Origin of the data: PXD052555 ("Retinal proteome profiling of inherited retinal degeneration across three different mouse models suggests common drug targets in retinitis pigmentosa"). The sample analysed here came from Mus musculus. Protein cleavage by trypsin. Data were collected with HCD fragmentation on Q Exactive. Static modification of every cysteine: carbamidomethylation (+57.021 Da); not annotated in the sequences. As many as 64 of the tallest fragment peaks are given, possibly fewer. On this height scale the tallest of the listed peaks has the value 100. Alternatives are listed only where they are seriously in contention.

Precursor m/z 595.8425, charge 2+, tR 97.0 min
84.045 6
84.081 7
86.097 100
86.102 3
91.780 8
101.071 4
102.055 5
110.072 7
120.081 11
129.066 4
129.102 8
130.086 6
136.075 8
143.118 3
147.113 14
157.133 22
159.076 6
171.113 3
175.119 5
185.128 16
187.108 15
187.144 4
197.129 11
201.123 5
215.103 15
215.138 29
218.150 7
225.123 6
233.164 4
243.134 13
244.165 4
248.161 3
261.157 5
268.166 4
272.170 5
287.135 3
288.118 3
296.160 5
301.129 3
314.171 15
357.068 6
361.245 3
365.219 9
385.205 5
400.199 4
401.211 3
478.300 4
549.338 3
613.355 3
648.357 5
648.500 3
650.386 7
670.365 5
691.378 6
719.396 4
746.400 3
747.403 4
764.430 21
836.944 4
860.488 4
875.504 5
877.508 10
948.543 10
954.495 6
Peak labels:
- Imm-E-H2O, 84.05
- Imm-K-NH3, 84.08
- Imm-L/I, 86.10
- a1, 102.06
- Imm-F, 120.08
- y1-H2O, 129.10
- y1-NH3, 130.09
- y1, 147.11
- int LA-CO, 157.13
- int LA, 185.13
- y2-NH3, 201.12
- a2, 215.14
- y2, 218.15
- b2-H2O, 225.12
- int LF-CO, 233.16
- b2, 243.13
- int LF, 261.16
- int NTA, 287.14
- b3-H2O, 296.16
- b3, 314.17
- y3, 365.22
- y4, 478.30
- y5, 549.34
- y6, 650.39
- y7-NH3, 747.40
- y7, 764.43
- y8-NH3, 860.49
- y8, 877.51
- y9, 948.54
Assignment: ELALNTALFAK
Conf.: very high, 99%
Mods: none | Chemical formula: C55H91N13O16 | Calculated mass: 1189.6707 Da | Mass error: -0.2 ppm | Share of listed intensity explained: 66% | Bonds covered: 9 of 10 | Protein: Sorting nexin-1 (Snx1, Q9WV80) | Organism: Mus musculus